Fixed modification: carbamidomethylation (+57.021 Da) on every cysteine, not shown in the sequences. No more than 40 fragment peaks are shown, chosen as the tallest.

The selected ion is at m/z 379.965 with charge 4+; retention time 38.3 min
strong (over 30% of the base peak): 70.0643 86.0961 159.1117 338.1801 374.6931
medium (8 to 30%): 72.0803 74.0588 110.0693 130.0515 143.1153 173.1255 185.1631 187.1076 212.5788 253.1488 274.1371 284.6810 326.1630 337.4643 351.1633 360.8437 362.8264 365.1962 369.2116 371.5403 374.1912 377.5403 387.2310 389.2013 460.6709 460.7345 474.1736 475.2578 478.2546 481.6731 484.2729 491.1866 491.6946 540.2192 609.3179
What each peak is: 374.69 y6++; 460.73 y8++ +TA; 377.54 y10+++ +PL; 609.32 y11++ +S; 484.27 b5; 369.21 b4-H2O; 173.13 a2; 159.11 SV-CO internal; 187.11 SV internal; 274.14 SVS internal; 70.06 immonium P; 72.08 immonium V; 74.06 immonium T; 86.10 immonium L/I; 110.07 immonium H
Rank 1: ISVSPLTAPHTTHR (confidence 90%)
Formula: C66H109N21O20; Calculated mass: 1515.8158 Da; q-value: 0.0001; Taxon: Haloferax mediterranei

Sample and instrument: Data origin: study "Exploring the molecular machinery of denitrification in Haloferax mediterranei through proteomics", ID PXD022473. The sample analysed here came from Haloferax mediterranei ATCC 33500. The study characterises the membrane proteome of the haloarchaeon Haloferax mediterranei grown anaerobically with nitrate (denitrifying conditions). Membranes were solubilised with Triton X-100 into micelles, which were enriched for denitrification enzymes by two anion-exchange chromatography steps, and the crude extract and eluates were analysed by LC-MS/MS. The sample: strain: R-4 (ATCC 33500); material: membrane fraction (detergent micelles); genotype: wild type; treatment: anaerobic with 50 mM nitrate (denitrifying); time: 6 days anaerobic incubation; medium: 20% salt water with 0.5% yeast extract; extract: Triton X-100 solubilised membrane proteins; method: reversed-phase peptide LC, positive ESI QTOF, Auto MS/MS. The peptides result from digestion with trypsin. MS2 fragmentation method: CID.